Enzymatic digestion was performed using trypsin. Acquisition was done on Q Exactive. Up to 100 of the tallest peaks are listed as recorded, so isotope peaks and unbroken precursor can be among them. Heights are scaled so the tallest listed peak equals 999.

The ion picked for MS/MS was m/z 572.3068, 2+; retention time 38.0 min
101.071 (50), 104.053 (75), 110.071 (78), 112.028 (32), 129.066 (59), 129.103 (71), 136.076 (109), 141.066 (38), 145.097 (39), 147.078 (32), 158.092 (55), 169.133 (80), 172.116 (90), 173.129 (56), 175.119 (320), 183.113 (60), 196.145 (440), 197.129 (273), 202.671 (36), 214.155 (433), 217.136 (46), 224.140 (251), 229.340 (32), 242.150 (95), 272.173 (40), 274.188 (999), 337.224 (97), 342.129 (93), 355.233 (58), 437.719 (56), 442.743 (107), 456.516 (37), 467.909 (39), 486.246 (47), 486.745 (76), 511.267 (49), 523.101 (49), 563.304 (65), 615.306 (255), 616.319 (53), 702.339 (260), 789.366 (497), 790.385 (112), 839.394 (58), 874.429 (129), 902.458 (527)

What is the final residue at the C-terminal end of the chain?
It is arginine (R).

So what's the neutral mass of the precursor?
Evaluating 2 × (m/z − 1.00728) gives 1142.599 Da.

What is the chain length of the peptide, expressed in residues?
10 residues.

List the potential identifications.
QLLSSPEDVR
Assignment confidence: firm, 99%
Close rivals: none

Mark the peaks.
101.07 (a_1), 158.09 (y_1-NH3), 175.12 (y_1), 214.16 (a_2), 224.14 (b_2-H2O), 242.15 (b_2), 274.19 (y_2), 337.22 (b_3-H2O), 342.13 (internal PED), 355.23 (b_3), 563.30 (parent-H2O 2+), 615.31 (y_5), 702.34 (y_6), 789.37 (y_7), 902.46 (y_8)

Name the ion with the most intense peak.
The peak at m/z 274.188 belongs to y_2, i.e. the last 2 residues (VR), charge 1+.